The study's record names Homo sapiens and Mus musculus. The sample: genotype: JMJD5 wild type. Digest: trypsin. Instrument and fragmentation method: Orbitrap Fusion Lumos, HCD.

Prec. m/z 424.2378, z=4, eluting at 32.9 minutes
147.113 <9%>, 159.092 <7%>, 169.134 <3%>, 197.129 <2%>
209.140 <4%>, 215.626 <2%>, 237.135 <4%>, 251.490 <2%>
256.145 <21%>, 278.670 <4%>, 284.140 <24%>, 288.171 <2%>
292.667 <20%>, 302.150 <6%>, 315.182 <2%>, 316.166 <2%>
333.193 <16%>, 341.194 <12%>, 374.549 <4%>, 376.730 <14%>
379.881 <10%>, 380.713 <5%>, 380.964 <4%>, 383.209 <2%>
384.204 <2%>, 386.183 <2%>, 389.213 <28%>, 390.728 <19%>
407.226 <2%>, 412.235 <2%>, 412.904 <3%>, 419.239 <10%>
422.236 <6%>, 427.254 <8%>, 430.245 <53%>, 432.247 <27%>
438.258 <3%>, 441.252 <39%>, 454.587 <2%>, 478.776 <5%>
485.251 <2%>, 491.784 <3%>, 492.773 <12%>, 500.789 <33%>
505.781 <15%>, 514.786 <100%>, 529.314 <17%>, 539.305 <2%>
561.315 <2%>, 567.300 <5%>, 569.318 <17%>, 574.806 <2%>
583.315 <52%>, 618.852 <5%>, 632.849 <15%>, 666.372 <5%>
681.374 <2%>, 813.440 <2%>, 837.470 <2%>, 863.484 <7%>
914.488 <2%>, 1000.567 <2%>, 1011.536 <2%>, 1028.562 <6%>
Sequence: RRAAEPVTFHVPWK - 99%
Modified residues: none
Calculated monoisotopic mass: 1692.9212 Da
Precursor error: +0.5 ppm
Bonds covered: 9 of 13
From protein: Uncharacterized protein C9orf40 (C9orf40, Q8IXQ3)
Location: 4-17
Precursor neutral mass: 1692.922 Da
Peaks accounted for: 514.79 [b9²⁺], 430.25 [y3], 583.32 [b10²⁺], 441.25 [b8²⁺], 389.21 [b10³⁺], 432.25 [b8-H2O²⁺], 284.14 [int PW], 256.15 [int PW-CO], 292.67 [b5²⁺], 390.73 [b7²⁺], 529.31 [y4], 333.19 [y2], 505.78 [b9-H2O²⁺], 632.85 [b11²⁺], 341.19 [b6²⁺], 147.11 [y1], 863.48 [b8-H2O], 159.09 [imm(W)], 422.24 [b11³⁺], 1028.56 [b9], 567.30 [b5-NH3], 666.37 [y5], 237.14 [int HV], 209.14 [int HV-CO], 169.13 [int PV-CO], 438.26 [b4-NH3], 197.13 [int PV], 454.59 [b12³⁺], 383.21 [int VPW], 1011.54 [b9-NH3], 316.17 [y2-NH3], 914.49 [y7], 412.24 [y3-H2O], 386.18 [int TFH], 384.20 [int FHV], 574.81 [b10-NH3²⁺], 485.25 [int VTFH], 813.44 [y6], 315.18 [y2-H2O], 407.23 [y6²⁺], 215.63 [y3²⁺], 1000.57 [a9], 681.37 [b6]